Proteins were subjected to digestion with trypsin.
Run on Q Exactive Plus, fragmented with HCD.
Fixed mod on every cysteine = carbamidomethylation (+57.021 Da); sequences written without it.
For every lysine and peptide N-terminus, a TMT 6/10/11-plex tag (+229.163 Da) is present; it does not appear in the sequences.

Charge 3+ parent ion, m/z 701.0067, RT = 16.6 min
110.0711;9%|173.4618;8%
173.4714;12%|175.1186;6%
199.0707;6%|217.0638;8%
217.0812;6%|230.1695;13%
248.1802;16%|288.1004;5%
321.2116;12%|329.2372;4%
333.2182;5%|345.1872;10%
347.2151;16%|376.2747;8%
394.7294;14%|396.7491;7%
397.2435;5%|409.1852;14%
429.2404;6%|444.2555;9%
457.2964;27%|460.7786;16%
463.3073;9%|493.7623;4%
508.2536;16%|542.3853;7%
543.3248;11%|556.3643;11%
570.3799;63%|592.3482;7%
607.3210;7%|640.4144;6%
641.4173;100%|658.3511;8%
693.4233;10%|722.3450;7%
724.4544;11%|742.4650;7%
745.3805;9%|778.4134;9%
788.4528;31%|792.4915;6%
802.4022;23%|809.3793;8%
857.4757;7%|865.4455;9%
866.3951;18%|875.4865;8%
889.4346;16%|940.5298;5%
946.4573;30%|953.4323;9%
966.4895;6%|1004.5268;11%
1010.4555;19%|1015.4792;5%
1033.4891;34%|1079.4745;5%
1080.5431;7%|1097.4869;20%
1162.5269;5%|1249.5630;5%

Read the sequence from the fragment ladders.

For the precursor at m/z 701.0067 in charge state 3+, the neutral mass is 2099.998 Da.

y series, read from the C-terminus, starting from water plus a proton (19.018):
y1 175.1186: +156.1008 = R
y3 409.1852: +234.0666 = a gap that fits M(+15.99) + S (order open)
y4 508.2536: +99.0684 = V
y5 607.3210: +99.0674 = V
y6 722.3450: +115.0240 = D
y7 809.3793: +87.0343 = S
y8 866.3951: +57.0158 = G
y9 953.4323: +87.0372 = S
y10 1010.4555: +57.0232 = G
y11 1097.4869: +87.0314 = S
Delta mass, final y ion to intact peptide (MH+): 1003.52 = a gap of unknown composition

We read the b series from the N-terminus, starting from a proton (1.007):
b1 329.2372: +328.2299 = V with the terminal +229.16
b 457.2964: +128.0592 = a gap that fits Q, or A + G (order open)
b 570.3799: +113.0835 = L/I
b 641.4173: +71.0374 = A
b 788.4528: +147.0355 = M(+15.99)
b 875.4865: +87.0337 = S
b 1004.5268: +129.0403 = E

So far the sequence reads V{128.0592}LAM(+15.99)SESGSGSDVV{234.0666}R, with masses in place of the unread parts. Any L could be I.

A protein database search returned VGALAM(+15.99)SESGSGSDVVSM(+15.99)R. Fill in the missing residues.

GA weighs 128.059, for the gap of 128.0592.
SM(+15.99) weighs 234.067, for the gap of 234.0666.
Whole peptide: calculated 2100.003 Da, measured 2099.998.

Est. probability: 0.99
Fragment ions: y1 = 175.12; y3 = 409.19; y4 = 508.25; y5 = 607.32; y6 = 722.35; y7 = 809.38; y8 = 866.40; y9 = 953.43; y10 = 1010.46; y11 = 1097.49; b1 = 329.24; b3 = 457.30; b4 = 570.38; b5 = 641.42; b6 = 788.45; b7 = 875.49; b8 = 1004.53; y3-CH4SO = 345.19; y4-CH4SO = 444.26; y5-CH4SO = 543.32; y6-CH4SO = 658.35; y7-CH4SO = 745.38; y8-CH4SO = 802.40; y9-CH4SO = 889.43; y10-CH4SO = 946.46; y11-CH4SO = 1033.49; y11-H2O = 1079.47; y12-CH4SO = 1162.53; y13-CH4SO = 1249.56; b6-CH4SO = 724.45; b7-H2O = 857.48; b8-CH4SO = 940.53; a4 = 542.39; int(SE-H2O) = 199.07; int(SE) = 217.08; cleaved tag = 230.17
Another precursor seems to contribute: INVHVQVNTSGEESK (3+), giving y1 = 376.27; y2 = 463.31; b3 = 556.36; y3 = 592.35; b4 = 693.42; y5 = 778.41; b5 = 792.49; y6 = 865.45; y7 = 966.49